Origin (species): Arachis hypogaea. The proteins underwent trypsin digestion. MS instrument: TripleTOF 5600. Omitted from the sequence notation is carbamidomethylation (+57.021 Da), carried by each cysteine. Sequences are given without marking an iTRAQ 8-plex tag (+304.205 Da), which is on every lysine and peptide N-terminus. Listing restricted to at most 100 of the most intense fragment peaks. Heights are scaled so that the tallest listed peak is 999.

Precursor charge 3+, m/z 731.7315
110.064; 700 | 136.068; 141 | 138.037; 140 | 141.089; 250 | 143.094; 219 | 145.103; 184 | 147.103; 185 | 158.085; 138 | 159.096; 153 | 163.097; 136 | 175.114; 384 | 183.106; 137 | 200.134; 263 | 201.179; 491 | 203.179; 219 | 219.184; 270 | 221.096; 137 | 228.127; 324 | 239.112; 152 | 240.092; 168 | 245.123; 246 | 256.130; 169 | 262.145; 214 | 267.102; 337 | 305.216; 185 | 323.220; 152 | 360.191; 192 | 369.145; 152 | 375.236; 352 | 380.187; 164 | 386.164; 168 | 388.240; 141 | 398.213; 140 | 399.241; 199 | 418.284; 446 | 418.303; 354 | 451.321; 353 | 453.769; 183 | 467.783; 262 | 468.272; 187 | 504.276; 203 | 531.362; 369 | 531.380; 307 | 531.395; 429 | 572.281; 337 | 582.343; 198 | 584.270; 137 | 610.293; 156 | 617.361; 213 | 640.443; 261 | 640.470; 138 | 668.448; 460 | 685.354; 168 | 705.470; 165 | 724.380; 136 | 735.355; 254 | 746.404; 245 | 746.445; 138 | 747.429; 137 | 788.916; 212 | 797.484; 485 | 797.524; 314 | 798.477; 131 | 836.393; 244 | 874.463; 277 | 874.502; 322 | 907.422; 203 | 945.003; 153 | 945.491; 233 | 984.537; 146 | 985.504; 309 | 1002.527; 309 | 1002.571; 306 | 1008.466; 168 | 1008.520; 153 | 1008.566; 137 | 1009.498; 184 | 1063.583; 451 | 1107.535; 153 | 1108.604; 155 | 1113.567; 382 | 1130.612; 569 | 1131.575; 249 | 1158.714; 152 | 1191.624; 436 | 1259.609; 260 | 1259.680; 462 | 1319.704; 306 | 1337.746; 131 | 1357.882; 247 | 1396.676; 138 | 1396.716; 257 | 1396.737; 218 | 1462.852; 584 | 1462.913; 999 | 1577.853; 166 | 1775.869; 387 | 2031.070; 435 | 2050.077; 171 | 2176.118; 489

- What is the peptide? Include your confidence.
  - ILHEHEQQQEIELSR (confidence 99%)

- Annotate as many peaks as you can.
  b4 at 797.484, b3 at 668.448, b6 at 1063.583, b7 at 1191.624, y14 at 1775.869, y9-17 at 1113.567, b1 at 418.303, y3 at 375.236, y8-17 at 985.504, y8 at 1002.527, b2 at 531.380, b8 at 1319.704, y7 at 874.463, b5^2+ at 467.783, a3 at 640.443, y10 at 1259.609, y2-17 at 245.123, y6 at 746.404, y5 at 617.361, b10^2+ at 788.916, y4 at 504.276, b4^2+ at 399.241, y11 at 1396.676, b9^2+ at 724.380